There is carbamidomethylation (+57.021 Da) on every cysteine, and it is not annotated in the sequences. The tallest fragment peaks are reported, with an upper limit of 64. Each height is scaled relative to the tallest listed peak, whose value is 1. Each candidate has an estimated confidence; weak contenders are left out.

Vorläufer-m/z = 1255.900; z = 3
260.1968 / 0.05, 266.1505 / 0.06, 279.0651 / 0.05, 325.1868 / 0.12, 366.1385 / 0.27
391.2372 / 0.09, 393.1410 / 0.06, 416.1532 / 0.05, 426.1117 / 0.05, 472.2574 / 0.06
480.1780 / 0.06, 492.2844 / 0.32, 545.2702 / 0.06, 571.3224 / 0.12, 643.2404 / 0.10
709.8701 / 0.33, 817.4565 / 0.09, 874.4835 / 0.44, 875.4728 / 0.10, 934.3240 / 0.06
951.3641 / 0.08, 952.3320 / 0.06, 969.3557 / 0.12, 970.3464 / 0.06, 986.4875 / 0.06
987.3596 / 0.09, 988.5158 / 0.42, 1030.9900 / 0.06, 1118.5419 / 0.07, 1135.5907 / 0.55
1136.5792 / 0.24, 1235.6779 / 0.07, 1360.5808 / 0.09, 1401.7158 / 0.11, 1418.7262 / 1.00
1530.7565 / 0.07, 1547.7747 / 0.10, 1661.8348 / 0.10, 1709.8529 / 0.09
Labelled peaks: [(260.1968, "y(2)+ +LK"), (391.2372, "y(3)+ +M"), (492.2844, "y(4)+ +T"), (817.4565, "y(7)+ +PEV"), (874.4835, "y(8)+ +G"), (988.5158, "y(9)+ +N"), (1135.5907, "y(10)+ +F"), (1418.7262, "y(13)+ +PSV"), (709.8701, "y(13)++"), (1547.7747, "y(14)+ +E"), (1661.8348, "y(15)+ +N"), (480.1780, "b(4)+"), (643.2404, "b(5)+ +Y"), (987.3596, "b(9)+"), (1118.5419, "y(10)-NH3+"), (1401.7158, "y(13)-NH3+"), (1530.7565, "y(14)-NH3+"), (969.3557, "b(9)-H2O+"), (970.3464, "b(9)-NH3+"), (325.1868, "internal-PNL"), (393.1410, "internal-YDN"), (472.2574, "internal-PNLF"), (545.2702, "internal-PSVFN"), (571.3224, "internal-PNLFV")]
Peptide: SYDNYEGSAPNLFVWNDMNEPSVFNGPEVTMLK at M+1
Estimated probability: 0.65
Runners-up: SYDNYEGSAPNLFVWN(deam)DMNEPSVFNGPEVTMLK (prob. 0.10); SYDNYEGSAPN(deam)LFVWNDMNEPSVFNGPEVTMLK (prob. 0.10)
Protein match: Neutral alpha-glucosidase AB (GANAB, Q14697) | Protein positions: 526-558 | Organism: Homo sapiens | Observed mass: 3764.678 Da (M+1 peak)

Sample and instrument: The specimen is from Homo sapiens. Recorded for this sample: material: cultured cells; medium: RPMI 1640 with 10% fetal calf serum. The data were collected using HCD fragmentation.